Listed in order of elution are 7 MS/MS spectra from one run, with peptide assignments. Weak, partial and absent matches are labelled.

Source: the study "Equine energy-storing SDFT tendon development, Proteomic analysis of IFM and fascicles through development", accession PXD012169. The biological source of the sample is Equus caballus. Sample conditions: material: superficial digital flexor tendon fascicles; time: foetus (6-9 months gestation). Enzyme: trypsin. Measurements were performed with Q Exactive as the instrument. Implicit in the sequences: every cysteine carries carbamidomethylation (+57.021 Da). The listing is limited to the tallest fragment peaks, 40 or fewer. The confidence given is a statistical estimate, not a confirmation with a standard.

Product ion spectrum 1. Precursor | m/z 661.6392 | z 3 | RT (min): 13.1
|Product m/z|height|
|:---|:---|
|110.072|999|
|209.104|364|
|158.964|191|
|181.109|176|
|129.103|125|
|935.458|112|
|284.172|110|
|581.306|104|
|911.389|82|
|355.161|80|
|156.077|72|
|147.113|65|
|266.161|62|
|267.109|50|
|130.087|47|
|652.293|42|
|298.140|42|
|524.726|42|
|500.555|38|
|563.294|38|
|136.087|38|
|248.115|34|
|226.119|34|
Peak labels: y1 +K (147.113); y2 +H (284.172); y5 +PAE (581.306); y8 +PQE (935.458); b2 +HA (209.104); b8 (911.389); b9^2 +H (524.726); y1-18 (129.103); y1-17 (130.087); y2-18 (266.161); y5-18 (563.294); a2 (181.109); internal PQ (226.119); internal EH (267.109); internal EPA (298.140); internal PQE (355.161); internal PQEPAE (652.293); imm H (110.072)
Leading candidate: HATKDDNEHPQEPAEHK [90%]
Formula: C82H123N27O31
Observed mass: 1981.896 Da

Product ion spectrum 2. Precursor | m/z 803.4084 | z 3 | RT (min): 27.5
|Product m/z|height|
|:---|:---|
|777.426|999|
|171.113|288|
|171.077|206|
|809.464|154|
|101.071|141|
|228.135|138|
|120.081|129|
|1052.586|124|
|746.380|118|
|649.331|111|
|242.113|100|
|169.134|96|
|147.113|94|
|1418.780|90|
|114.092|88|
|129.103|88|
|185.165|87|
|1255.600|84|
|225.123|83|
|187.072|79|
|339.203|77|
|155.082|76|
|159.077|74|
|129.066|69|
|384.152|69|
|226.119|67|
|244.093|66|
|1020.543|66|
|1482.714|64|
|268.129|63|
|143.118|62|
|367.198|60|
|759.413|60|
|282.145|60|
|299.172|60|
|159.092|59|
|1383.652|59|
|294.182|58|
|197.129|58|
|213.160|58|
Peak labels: y1 +K (147.113); y2 +F (294.182); y6 (777.426); y10 (1255.600); y11 +Q (1383.652); y12 +V (1482.714); b2 +IG (171.113); y1-18 (129.103); y6-18 (759.413); a2 (143.118); internal GA (129.066); internal GT (159.077); internal IV-28 (185.165); internal AD (187.072); internal IV (213.160); internal QV (228.135); internal GAD (244.093); internal QVA (299.172); imm Q (101.071); imm F (120.081)
Leading candidate: IGADGTQVAIVQFTDDPRTEFK [90%]
Formula: C106H166N28O36
Observed mass: 2407.203 Da

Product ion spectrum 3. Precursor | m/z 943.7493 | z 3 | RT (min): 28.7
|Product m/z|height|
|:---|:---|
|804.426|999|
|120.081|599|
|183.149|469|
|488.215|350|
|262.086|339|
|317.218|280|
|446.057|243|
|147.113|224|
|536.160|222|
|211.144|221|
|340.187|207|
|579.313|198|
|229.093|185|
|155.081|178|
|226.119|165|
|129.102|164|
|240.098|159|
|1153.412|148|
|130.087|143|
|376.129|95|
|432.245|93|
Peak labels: y1 +K (147.113); y3 +GL (317.218); y4 +D (432.245); y5 +F (579.313); y8 +PGA (804.426); b2 +NM(ox) (262.086); b3 +N (376.129); b4 +C (536.160); b10 (1153.412); y1-18 (129.102); y1-17 (130.087); internal PG (155.081); internal PL-28 (183.149); internal PL (211.144); internal QP (226.119); internal GGN (229.093); internal PLE (340.187); internal PGAFD (488.215); imm F (120.081)
Leading candidate: NM(ox)NCIEM(ox)GGNPLENSGFQPGAFDGLK [90%]
Formula: C118H181N33O42S3
Observed mass: 2828.226 Da

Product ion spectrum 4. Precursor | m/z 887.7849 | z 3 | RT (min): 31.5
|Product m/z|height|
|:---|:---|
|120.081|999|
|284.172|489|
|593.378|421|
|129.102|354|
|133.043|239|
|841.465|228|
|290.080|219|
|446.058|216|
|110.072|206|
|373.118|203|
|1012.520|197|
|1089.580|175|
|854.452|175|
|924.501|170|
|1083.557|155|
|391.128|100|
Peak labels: y2 +HK (284.172); y5 +PLV (593.378); y7 +TC (854.452); y9 +SA (1012.520); y10 +A (1083.557); b7 (841.465); b9 +TF (1089.580); y1-18 (129.102); b8-18 (924.501); internal CE (290.080); internal CET-18 (373.118); internal CET (391.128); imm H (110.072); imm F (120.081); imm C(cam) (133.043)
Leading candidate: KIEDELITFVCETASATCPLVHK [90%]
Formula: C116H189N29O38S2
Observed mass: 2660.333 Da

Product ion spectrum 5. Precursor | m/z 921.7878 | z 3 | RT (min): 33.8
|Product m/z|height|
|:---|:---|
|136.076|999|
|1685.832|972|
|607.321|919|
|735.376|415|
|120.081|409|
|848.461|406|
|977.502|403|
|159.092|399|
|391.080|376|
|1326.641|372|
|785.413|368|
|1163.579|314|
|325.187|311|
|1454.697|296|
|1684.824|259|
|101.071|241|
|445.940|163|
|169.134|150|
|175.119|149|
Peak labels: y1 +R (175.119); y5 (607.321); y6 +Q (735.376); y7 +I (848.461); y8 +E (977.502); y9 +W (1163.579); y10 +Y (1326.641); y11 +Q (1454.697); internal PVQ (325.187); imm Q (101.071); imm F (120.081); imm Y (136.076); imm W (159.092)
Leading candidate: ASYSGVSLFSNPVQYWEIQPSTFR [90%]
Formula: C128H183N31O38
Observed mass: 2762.342 Da

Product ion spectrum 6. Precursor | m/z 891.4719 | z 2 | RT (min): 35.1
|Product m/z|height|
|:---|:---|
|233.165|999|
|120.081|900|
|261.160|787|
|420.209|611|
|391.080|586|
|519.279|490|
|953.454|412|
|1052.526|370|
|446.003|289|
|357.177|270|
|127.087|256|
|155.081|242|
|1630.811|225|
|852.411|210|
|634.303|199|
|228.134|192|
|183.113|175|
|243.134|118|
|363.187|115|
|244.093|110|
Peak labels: y3 +SEK (363.187); y4 +G (420.209); y5 +V (519.279); y6 +D (634.303); y8 +AF (852.411); y9 +T (953.454); y10 +V (1052.526); b2 +LF (261.160); a2 (233.165); internal NL (228.134); internal LE (243.134); internal EN (244.093); internal LEN (357.177); imm F (120.081)
Leading candidate: LFLENLVTAFDVGSEK [99%]
Formula: C82H128N18O26
Observed mass: 1780.929 Da

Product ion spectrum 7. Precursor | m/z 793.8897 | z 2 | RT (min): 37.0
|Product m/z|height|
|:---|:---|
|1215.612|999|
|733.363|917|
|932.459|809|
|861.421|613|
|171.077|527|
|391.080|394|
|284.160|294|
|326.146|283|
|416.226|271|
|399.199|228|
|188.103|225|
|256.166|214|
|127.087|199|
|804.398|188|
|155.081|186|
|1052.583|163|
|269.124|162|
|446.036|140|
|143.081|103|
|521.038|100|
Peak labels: no assignments
Leading candidate: unknown
Observed mass: 1585.765 Da